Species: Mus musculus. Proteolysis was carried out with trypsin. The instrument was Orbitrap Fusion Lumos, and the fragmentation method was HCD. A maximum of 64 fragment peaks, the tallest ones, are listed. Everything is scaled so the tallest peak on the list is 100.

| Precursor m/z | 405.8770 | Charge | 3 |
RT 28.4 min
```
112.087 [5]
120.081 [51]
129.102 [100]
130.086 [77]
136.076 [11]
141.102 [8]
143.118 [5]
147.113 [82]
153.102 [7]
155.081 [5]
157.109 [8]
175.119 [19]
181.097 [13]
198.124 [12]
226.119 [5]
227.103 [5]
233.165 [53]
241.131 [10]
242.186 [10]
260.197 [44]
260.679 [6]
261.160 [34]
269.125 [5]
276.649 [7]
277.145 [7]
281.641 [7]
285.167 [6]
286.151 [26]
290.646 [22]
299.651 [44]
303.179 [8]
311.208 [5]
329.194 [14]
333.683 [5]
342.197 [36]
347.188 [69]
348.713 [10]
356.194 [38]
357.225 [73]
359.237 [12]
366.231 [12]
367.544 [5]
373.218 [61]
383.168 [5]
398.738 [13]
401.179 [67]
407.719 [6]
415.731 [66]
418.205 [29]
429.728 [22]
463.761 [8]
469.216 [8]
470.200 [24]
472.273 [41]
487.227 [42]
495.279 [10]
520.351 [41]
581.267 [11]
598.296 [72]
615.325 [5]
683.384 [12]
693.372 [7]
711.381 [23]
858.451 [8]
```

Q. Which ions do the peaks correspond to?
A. immonium R-17 = 112.09 | immonium F = 120.08 | y1-18 = 129.10 | y1-17 = 130.09 | y1 = 147.11 | internal-LF-28 = 233.17 | y2-18 = 242.19 | y2 = 260.20 | y4^2+ = 260.68 | internal-LF = 261.16 | b2-17 = 269.13 | b2 = 286.15 | b5-98^2+ = 299.65 | b6-98^2+ = 356.19 | y6-98^2+ = 359.24 | p-98^3+ = 373.22 | b3-18 = 383.17 | b3 = 401.18 | b7-98^2+ = 429.73 | b4-98 = 470.20 | y4 = 520.35 | b5-98 = 598.30 | b6-98 = 711.38 | b7-98 = 858.45

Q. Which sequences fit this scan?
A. REDS(ph)KLFLK, 0.99

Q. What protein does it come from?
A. Large neutral amino acids transporter small subunit 4 (Slc43a2, Q8CGA3), residues 549 to 557.